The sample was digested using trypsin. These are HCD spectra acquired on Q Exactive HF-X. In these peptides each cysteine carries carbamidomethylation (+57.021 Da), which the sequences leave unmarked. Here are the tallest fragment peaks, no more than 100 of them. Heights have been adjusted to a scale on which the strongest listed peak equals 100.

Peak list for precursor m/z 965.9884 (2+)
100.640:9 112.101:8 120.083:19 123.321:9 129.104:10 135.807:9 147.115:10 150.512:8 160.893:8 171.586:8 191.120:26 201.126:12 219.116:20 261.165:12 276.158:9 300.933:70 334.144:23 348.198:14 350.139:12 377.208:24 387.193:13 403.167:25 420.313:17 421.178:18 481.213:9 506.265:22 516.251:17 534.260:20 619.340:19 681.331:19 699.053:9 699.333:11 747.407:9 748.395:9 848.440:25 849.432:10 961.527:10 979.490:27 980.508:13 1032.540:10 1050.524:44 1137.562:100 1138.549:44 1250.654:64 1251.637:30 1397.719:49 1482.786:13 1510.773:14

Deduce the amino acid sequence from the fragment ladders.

Precursor (2+) at m/z 965.9884: neutral mass 1929.962 Da.

y ladder (C-terminus first), start = water + proton (19.018):
y1 147.115: +128.097 = K
y2 276.158: +129.043 = E
y3 377.208: +101.050 = T
y5 619.340: +242.132 = a gap (could be E + L/I, or K + N, in either order)
y6 747.407: +128.067 = Q
y7 848.440: +101.033 = T
y8 979.490: +131.050 = M
y9 1050.524: +71.034 = A
y10 1137.562: +87.038 = S
y11 1250.654: +113.092 = L/I
y12 1397.719: +147.065 = F
Remaining mass between the last y ion and MH+: 533.25 = an unassigned stretch

Reading the b ions from the N-terminus, with a proton (1.007) as the start:
b2 219.116: +218.109 = a gap (could be A + F, in either order)
b3 334.144: +115.028 = D
b4 421.178: +87.034 = S
b5 534.260: +113.082 = L/I
b6 681.331: +147.071 = F

Partial sequence: <gap 218.109>DSLFLSAMTQ<gap 242.132>TEK. L stands for leucine or isoleucine, which have the same mass.

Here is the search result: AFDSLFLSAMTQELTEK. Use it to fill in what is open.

218.109: AF, 218.106 by calculation
242.132: EL, 242.127 by calculation
Total: 1929.939 Da calculated, 1929.962 Da from the precursor.

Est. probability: 99%
Identified fragments: {"147.115": "y1", "276.158": "y2", "377.208": "y3", "619.340": "y5", "747.407": "y6", "848.440": "y7", "979.490": "y8", "1050.524": "y9", "1137.562": "y10", "1250.654": "y11", "1397.719": "y12", "219.116": "b2", "334.144": "b3", "421.178": "b4", "534.260": "b5", "681.331": "b6", "129.104": "y1-18", "403.167": "b4-18", "516.251": "b5-18", "191.120": "a2", "506.265": "a5", "201.126": "internal SL", "261.165": "internal LF", "348.198": "internal SLF", "350.139": "internal FDS", "120.083": "imm(F)"}